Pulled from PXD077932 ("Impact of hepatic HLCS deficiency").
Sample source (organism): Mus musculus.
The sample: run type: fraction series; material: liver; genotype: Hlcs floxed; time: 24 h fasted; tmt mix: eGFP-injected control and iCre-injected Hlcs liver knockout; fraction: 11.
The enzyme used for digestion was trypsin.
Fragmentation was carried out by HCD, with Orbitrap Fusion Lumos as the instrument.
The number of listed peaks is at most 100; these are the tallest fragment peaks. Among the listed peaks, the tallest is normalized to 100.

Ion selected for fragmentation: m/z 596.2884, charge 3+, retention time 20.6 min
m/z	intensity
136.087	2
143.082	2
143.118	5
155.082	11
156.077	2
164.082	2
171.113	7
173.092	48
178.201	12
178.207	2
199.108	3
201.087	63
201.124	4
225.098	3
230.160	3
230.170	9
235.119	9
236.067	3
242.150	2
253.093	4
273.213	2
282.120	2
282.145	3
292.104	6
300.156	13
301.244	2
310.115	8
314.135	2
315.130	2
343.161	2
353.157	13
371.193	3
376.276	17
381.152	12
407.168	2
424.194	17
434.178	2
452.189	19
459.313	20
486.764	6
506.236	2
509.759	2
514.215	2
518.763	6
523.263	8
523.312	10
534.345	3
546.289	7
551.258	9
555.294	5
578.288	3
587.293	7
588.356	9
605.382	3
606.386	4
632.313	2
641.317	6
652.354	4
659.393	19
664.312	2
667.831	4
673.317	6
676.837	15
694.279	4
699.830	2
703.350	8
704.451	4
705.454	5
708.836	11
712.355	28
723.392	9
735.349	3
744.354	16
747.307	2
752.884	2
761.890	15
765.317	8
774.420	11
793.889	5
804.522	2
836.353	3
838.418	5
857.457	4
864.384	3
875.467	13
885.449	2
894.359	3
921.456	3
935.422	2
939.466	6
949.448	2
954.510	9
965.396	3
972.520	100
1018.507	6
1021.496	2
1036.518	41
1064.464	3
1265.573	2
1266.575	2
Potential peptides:
#1 AEVAAGDHPTDAEM[Oxidation]K[TMT6plex], 99%
Modifications: oxidation on M14 and a TMT 6/10/11-plex tag on K15; Precursor mass error: +1.5 ppm; Share of listed intensity explained: 70%; Bond coverage: 12 of 14; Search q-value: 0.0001; Source protein: Peptidyl-prolyl cis-trans isomerase FKBP4 (Fkbp4, P30416); Species: Mus musculus; Measured neutral mass: 1785.843 Da; Stretches of unproven order: A1-E2, G6-D7
Ion assignments:
972.520 y(7)-CH4SO
201.087 b(2)
173.092 a(2)
1036.518 y(7)
712.355 y(12)-CH4SO++
459.313 y(2)-CH4SO
659.393 y(4)-CH4SO
376.276 y(1)
744.354 y(12)++
676.837 y(11)-CH4SO++
761.890 y(13)-CH4SO++
300.156 b(3)
875.467 y(6)-CH4SO
381.152 int(AGDH)
708.836 y(11)++
774.420 y(5)-CH4SO
523.312 y(2)
723.392 y(4)
588.356 y(3)-CH4SO
230.170 whole tag
310.115 int(GDH)
587.293 y(8)++
939.466 y(6)
486.764 y(7)-CH4SO++
641.317 y(10)-CH4SO++
673.317 y(10)++
518.763 y(7)++
1018.507 y(7)-H2O
555.294 y(8)-CH4SO++
838.418 y(5)
793.889 y(13)++
652.354 y(3)
735.349 y(12)-H2O++
578.288 y(8)-H2O++
1064.464 b(11)
921.456 y(6)-H2O
371.193 b(4)
282.145 b(3)-H2O
699.830 y(11)-H2O++
314.135 int(PTD)
407.168 int(GDHP)
514.215 int(PTDAE)
315.130 int(AAGD)
664.312 y(10)-H2O++
242.150 int(VAA)
509.759 y(7)-H2O++